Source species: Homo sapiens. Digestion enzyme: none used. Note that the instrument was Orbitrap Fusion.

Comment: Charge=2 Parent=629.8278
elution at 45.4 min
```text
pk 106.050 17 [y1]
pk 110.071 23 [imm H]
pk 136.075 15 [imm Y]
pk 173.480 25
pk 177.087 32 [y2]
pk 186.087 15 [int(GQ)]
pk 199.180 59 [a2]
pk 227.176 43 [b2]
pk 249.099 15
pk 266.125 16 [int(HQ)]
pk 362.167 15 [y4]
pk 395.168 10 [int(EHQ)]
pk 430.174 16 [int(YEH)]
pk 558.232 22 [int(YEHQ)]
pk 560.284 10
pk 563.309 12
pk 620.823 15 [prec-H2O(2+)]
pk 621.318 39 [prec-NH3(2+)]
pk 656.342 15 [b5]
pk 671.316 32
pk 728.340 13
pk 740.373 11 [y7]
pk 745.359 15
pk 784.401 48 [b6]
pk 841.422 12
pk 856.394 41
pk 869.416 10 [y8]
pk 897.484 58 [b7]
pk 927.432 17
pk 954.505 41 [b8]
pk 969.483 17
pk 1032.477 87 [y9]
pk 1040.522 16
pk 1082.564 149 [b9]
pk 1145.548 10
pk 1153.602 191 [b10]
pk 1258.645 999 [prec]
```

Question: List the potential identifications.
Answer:
  ILYEHQLGQAS (prob. 0.99)

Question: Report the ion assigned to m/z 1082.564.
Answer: Ion b9 is the peak at m/z 1082.564: the first 9 residues (ILYEHQLGQ), charge 1+.